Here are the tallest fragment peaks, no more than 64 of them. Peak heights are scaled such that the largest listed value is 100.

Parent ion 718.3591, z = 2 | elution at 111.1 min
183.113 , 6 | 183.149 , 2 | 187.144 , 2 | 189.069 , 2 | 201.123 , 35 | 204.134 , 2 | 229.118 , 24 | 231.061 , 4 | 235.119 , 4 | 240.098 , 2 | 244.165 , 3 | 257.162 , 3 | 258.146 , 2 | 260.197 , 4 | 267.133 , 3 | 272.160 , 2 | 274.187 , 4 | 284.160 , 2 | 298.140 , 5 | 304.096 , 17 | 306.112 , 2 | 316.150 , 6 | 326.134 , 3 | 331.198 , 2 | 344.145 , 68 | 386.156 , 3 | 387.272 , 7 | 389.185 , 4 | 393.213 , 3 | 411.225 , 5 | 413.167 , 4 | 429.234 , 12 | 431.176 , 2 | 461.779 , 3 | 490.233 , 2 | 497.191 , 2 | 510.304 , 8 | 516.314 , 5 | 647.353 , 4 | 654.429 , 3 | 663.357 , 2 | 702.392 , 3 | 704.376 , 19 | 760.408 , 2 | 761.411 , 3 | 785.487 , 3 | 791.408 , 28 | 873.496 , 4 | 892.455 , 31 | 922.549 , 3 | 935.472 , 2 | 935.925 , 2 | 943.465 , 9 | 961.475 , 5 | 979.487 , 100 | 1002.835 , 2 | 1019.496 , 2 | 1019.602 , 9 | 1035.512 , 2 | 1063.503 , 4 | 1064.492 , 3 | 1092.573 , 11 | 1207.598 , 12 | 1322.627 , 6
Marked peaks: y2 +VR = 274.187; y3 +L = 387.272; y4 +E = 516.314; y5 +M = 647.353; y6 +G = 704.376; y7 +S = 791.408; y8 +T = 892.455; y9 +S = 979.487; y10 +I = 1092.573; y11 +D = 1207.598; y12 +D = 1322.627; b2 +LD = 229.118; b3 +D = 344.145; y2-NH3 = 257.162; y9-H2O = 961.475; b3-H2O = 326.134; a2 = 201.123; a3 = 316.150; internal GM = 189.069; internal DD = 231.061; internal DDIS = 431.176
ID: LDDISTSGMELVR
P(correct): 0.99
Chemical formula: C59H102N16O23S
Monoisotopic mass: 1434.7024 Da
Precursor mass error: +0.8 ppm
Explained intensity: 70%
Cleavages seen: 11 of 12
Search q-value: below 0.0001
Source protein: Probable transaldolase (tal, Q8KGF8)
Protein positions: 141-153
Taxon: Chlorobaculum tepidum

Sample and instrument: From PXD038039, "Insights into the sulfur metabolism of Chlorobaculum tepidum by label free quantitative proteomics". The sample comes from Chlorobaculum tepidum TLS. Experimental condition: material: whole cell lysate; time: 40 hours post incubation. The sample was digested using trypsin. The fragmentation method was HCD.